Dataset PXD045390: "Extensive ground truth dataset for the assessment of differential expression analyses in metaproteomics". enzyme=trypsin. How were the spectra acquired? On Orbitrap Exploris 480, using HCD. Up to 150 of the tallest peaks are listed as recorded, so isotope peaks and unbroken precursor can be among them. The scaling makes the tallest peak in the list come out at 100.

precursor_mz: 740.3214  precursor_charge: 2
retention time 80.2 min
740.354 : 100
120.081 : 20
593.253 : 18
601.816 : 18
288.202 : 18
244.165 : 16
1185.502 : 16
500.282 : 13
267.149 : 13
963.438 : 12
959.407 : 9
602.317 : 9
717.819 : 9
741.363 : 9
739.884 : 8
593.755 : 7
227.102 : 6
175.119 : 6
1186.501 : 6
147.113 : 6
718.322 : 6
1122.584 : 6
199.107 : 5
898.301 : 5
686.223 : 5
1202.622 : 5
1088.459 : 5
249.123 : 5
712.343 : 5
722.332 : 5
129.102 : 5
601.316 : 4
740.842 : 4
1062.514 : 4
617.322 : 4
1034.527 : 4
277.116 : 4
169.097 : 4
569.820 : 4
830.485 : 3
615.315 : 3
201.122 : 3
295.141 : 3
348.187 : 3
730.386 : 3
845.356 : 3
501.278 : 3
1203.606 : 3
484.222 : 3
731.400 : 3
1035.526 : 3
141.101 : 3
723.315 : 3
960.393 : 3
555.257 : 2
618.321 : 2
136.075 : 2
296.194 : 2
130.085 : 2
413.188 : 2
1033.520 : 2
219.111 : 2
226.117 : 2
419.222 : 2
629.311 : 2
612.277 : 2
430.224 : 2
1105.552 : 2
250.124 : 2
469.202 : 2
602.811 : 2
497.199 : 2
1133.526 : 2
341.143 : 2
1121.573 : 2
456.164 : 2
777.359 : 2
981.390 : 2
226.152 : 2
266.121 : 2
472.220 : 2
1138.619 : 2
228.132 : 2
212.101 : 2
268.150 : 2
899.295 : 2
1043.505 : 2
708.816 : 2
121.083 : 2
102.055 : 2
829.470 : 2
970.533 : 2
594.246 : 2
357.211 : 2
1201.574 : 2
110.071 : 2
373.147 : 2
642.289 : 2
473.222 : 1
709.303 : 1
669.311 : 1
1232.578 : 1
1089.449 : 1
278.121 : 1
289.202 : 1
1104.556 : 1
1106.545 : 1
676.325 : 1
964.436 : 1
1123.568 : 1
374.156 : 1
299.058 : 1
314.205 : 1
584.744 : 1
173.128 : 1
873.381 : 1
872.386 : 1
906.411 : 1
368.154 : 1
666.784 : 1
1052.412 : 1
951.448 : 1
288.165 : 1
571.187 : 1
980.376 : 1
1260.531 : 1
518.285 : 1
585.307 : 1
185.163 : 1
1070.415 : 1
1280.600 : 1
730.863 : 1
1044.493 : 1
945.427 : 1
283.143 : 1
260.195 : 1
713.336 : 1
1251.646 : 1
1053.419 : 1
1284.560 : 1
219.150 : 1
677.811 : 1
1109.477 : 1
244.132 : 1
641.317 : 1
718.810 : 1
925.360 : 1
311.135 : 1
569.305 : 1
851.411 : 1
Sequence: FFPENDDDPDIR, secure
PTMs: none | Chemical formula: C65H90N16O24 | Theoretical neutral mass: 1478.6314 Da | Bond coverage: 9 of 11 | Precursor neutral mass: 1478.628 Da
Assignments: immonium E (102.055), immonium F (120.081), immonium F M+1 (121.083), y1 (175.119), a2 (267.149), a2 M+1 (268.150), y2 (288.202), y2 M+1 (289.202), b2 (295.141), internal PEN (341.143), y4 (500.282), y10-NH3^2 (584.744), y10^2 (593.253), y10^2 M+1 (593.755), y5 (615.315), y11^2 (666.784), internal PENDDD (686.223), y7 (845.356), y8 (959.407), y9 (1088.459), y10 (1185.502), y10 M+1 (1186.501)